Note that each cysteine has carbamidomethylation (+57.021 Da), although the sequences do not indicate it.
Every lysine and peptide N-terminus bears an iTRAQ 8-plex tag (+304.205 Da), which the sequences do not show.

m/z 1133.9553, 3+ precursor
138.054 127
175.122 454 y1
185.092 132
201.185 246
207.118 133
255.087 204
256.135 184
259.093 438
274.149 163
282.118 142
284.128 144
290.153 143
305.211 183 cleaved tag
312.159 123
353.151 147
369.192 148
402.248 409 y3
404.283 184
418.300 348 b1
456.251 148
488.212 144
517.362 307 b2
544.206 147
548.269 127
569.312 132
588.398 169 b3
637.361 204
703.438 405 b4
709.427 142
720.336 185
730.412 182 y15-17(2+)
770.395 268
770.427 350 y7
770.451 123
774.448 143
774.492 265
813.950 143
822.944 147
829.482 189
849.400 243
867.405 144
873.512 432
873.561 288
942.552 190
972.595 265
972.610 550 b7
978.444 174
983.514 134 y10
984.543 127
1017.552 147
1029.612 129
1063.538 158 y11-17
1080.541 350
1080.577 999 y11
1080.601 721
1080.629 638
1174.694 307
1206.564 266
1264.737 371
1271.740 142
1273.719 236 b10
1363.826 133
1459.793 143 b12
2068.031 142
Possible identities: {"IVADAVVSDVADTTFDLVALPGGVPGVDNLR": "90%"}
Modifications: only the fixed ones
Calculated monoisotopic mass: 3398.8240 Da
Cleavages seen: 12 of 30
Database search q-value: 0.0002

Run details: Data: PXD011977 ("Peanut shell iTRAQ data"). Organism of origin: Arachis hypogaea. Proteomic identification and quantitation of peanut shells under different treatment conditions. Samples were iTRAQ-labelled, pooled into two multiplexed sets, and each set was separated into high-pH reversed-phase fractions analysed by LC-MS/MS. Sample conditions: run type: fraction series; material: shell; extract: high-pH reversed-phase peptide fraction; itraq channels: mixed treatment conditions. Enzymatic digestion was performed using trypsin. Measured on TripleTOF 5600.